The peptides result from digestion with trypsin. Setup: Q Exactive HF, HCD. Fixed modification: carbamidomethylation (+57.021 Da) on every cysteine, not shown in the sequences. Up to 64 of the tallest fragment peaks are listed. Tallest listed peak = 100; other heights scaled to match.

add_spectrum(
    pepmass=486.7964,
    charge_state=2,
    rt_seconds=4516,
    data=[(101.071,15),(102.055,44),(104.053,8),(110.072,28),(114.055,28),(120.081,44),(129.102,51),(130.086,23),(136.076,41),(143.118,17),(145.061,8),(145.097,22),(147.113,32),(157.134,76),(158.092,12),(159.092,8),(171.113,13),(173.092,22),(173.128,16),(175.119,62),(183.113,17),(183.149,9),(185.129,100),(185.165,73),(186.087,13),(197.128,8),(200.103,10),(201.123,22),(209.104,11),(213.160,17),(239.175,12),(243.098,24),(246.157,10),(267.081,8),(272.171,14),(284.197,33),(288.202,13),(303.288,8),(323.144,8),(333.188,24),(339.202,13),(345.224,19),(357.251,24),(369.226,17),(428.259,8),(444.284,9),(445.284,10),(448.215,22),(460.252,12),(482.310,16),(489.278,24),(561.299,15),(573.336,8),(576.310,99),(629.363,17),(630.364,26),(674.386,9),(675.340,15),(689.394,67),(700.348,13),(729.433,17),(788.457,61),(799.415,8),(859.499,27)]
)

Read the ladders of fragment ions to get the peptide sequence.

Given a precursor m/z of 486.7964 and a charge of 2+, the neutral mass equals 971.578 Da.

y ladder (C-terminus first), start = water + proton (19.018):
y1 175.119: +156.101 = R
y3 333.188: +158.069 = a mass that would fit A + S, or G + T
y(n) 489.278: +156.090 = a mass that would fit R, or G + V
y(n) 576.310: +87.032 = S
y(n) 689.394: +113.084 = L/I
y(n) 788.457: +99.063 = V
y(n) 859.499: +71.042 = A
The whole peptide (MH+) lies 113.09 above the last y ion, matching L/I

b ladder as read from the N-terminus, with a proton (1.007) as the base:
b2 185.129: +184.122 = a mass that would fit A + L/I
b3 284.197: +99.068 = V

Sequence with mass gaps: LAVLS(156.090 Da)(158.069 Da)R. L = Leu or Ile.

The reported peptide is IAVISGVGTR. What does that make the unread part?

- GV: calculated 156.090, observed 156.090
- GT: calculated 158.069, observed 158.069
Calculated mass 971.576 Da; observed 971.578 Da.

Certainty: 99%
Fragment assignments: 175.119 -> y1 +R | 333.188 -> y3 +GT | 489.278 -> y5 +GV | 576.310 -> y6 +S | 689.394 -> y7 +I | 788.457 -> y8 +V | 859.499 -> y9 +A | 185.129 -> b2 +IA | 284.197 -> b3 +V | 158.092 -> y1-NH3 | 157.134 -> a2